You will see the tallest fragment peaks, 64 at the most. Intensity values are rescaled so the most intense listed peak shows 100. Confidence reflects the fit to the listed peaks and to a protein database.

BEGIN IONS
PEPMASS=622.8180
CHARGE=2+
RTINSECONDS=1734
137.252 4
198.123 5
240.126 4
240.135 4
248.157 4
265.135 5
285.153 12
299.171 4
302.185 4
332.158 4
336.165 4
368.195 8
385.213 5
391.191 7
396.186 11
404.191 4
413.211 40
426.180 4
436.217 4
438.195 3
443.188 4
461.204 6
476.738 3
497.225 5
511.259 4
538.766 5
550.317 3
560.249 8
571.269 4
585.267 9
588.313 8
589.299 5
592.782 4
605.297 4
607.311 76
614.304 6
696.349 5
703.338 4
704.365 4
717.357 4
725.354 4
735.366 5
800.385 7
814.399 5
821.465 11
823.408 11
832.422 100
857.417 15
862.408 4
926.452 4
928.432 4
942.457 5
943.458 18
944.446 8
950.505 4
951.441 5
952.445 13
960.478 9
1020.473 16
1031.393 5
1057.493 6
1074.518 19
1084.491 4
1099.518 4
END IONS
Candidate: (cam)-LNQPQPDFTK
ID confidence: 0.85
Monoisotopic mass: 1243.6197 Da; Matched intensity: 60%; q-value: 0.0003; Protein match: Unconventional myosin-Id (MYO1D, O94832); Location: 985-994
Fragment annotation: 248.157 is y2, 285.153 is b2, 368.195 is y6++, 385.213 is a3, 396.186 is b3-NH3, 413.211 is b3, 438.195 is int PQPD, 461.204 is int PDFT, 585.267 is int PQPDF, 589.299 is y5-H2O, 607.311 is y5, 614.304 is precursor-NH3++, 717.357 is b6-H2O, 735.366 is b6, 814.399 is y7-H2O, 832.422 is y7, 942.457 is y8-H2O, 943.458 is y8-NH3, 960.478 is y8, 1057.493 is y9-NH3, 1074.518 is y9

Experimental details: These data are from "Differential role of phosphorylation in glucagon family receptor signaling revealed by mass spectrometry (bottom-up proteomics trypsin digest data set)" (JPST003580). The sample under study is from Homo sapiens. Cleaved with trypsin.